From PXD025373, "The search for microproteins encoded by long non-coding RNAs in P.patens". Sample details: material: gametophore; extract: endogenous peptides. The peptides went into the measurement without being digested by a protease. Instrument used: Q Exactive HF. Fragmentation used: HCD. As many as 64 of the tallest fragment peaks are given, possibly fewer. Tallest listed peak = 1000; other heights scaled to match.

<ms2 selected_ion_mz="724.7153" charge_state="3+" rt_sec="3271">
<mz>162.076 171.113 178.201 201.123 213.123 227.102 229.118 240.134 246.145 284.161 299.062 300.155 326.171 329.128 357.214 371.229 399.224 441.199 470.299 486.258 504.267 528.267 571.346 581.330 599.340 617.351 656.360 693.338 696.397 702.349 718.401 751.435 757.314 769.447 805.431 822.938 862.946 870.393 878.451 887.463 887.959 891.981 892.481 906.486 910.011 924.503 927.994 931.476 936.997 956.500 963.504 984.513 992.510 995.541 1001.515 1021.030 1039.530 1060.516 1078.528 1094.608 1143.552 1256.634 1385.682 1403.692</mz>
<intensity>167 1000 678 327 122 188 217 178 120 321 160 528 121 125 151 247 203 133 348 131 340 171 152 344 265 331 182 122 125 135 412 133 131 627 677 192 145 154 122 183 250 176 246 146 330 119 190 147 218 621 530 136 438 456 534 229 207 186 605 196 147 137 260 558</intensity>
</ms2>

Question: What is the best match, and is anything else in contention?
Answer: AVEVEKLPEVDGTSTLKDLE
Assignment confidence: 99%

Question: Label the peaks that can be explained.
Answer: 171.11 -> b2, 201.12 -> internal VE-CO, 227.10 -> internal PE, 229.12 -> internal VE, 300.16 -> b3, 326.17 -> internal PEV, 357.21 -> internal VEK, 371.23 -> a4, 399.22 -> b4, 441.20 -> internal PEVD, 470.30 -> internal VEKL, 486.26 -> y4-H2O, 504.27 -> y4, 528.27 -> b5, 599.34 -> y5-H2O, 617.35 -> y5, 656.36 -> b6, 693.34 -> y13-H2O++, 702.35 -> y13++, 718.40 -> y6, 751.44 -> b7-H2O, 769.45 -> b7, 805.43 -> y7, 822.94 -> y15++, 878.45 -> y16-H2O++, 887.46 -> y16++, 887.96 -> y16++ isotope, 906.49 -> y8, 927.99 -> y17-H2O++, 937.00 -> y17++, 956.50 -> b18++, 963.50 -> y9, 992.51 -> y18-H2O++, 995.54 -> b9, 1001.52 -> y18++, 1060.52 -> y10-H2O, 1078.53 -> y10, 1094.61 -> b10, 1385.68 -> y13-H2O, 1403.69 -> y13

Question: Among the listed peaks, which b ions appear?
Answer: b2, b3, b4, b5, b6, b7, b9, b10 and b18.

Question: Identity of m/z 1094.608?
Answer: The annotation at m/z 1094.608 is b10, which stands for the first 10 residues (AVEVEKLPEV), charge 1+.

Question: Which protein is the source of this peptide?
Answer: Beta-amylase (LOC112274906, A9SUV8), residues 76 to 95.

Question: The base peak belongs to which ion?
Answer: For m/z 171.113, the assignment is b2: the first 2 residues (AV), charge 1+.